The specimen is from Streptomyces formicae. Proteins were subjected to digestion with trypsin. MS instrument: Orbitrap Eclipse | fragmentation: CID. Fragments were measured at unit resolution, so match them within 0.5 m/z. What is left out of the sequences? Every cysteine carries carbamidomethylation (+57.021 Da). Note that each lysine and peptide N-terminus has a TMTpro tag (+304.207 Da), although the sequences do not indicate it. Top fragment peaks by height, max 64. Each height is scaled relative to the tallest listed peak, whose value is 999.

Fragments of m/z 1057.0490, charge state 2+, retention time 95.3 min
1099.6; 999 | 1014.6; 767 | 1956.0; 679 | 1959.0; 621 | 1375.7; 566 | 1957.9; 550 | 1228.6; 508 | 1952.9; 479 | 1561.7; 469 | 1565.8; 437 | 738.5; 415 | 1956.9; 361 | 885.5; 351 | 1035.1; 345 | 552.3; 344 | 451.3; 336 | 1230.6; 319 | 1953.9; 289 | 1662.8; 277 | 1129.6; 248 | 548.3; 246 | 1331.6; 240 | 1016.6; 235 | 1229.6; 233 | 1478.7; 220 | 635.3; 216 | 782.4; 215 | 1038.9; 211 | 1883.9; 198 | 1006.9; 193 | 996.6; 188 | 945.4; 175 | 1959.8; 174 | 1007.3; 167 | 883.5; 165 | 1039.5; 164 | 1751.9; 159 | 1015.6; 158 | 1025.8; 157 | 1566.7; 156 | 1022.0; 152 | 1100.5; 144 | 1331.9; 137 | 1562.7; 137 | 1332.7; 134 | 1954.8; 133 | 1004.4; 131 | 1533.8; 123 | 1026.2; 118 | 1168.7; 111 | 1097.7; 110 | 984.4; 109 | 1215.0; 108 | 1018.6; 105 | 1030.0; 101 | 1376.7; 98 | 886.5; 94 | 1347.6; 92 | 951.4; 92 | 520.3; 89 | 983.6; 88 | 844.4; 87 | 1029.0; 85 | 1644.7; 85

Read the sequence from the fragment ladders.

Precursor record: m/z 1057.0490 | charge 2+ | neutral mass 2112.083 Da.

y series, C-terminal residue first, counted from water plus a proton (19.018):
y1 451.3: +432.3 = K(+304.21)
y2 552.3: +101.0 = T
y3 738.5: +186.2 = W
y4 885.5: +147.0 = F
y5 1014.6: +129.1 = E
y6 1129.6: +115.0 = D
y7 1230.6: +101.0 = T
y8 1331.6: +101.0 = T
y9 1478.7: +147.1 = F
y10 1565.8: +87.1 = S
y11 1751.9: +186.1 = W
From the end of the y ladder to the whole peptide (MH+): 361.2 = G with the terminal +304.21

Start at 1.007 (a proton) and follow the b series from the N-terminus:
b2 548.3: +547.3 = a gap, perhaps D + Q, or E + N, or G + W, or R + S, after taking off the terminal +304.21
b3 635.3: +87.0 = S
b4 782.4: +147.1 = F
b5 883.5: +101.1 = T
b6 984.4: +100.9 = T
b7 1099.6: +115.2 = D
b8 1228.6: +129.0 = E
b9 1375.7: +147.1 = F
b10 1561.7: +186.0 = W
b11 1662.8: +101.1 = T
MH+ minus water minus the last b ion: 432.3 = K(+304.21)

The peptide matched here is GWSFTTDEFWTK; its mass is calculated as 2112.081 Da.

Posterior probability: 0.99
Peak assignments: 451.3: y1 | 520.3: a2 | 548.3: b2 | 552.3: y2 | 635.3: b3 | 738.5: y3 | 782.4: b4 | 883.5: b5 | 885.5: y4 | 886.5: y4 13C | 984.4: b6 | 996.6: y5-H2O | 1014.6: y5 | 1015.6: y5 13C | 1099.6: b7 | 1100.5: b7 13C | 1129.6: y6 | 1228.6: b8 | 1229.6: b8 13C | 1230.6: y7 | 1331.6: y8 | 1347.6: a9 | 1375.7: b9 | 1376.7: b9 13C | 1478.7: y9 | 1533.8: a10 | 1561.7: b10 | 1562.7: b10 13C | 1565.8: y10 | 1566.7: y10 13C | 1644.7: b11-H2O | 1662.8: b11 | 1751.9: y11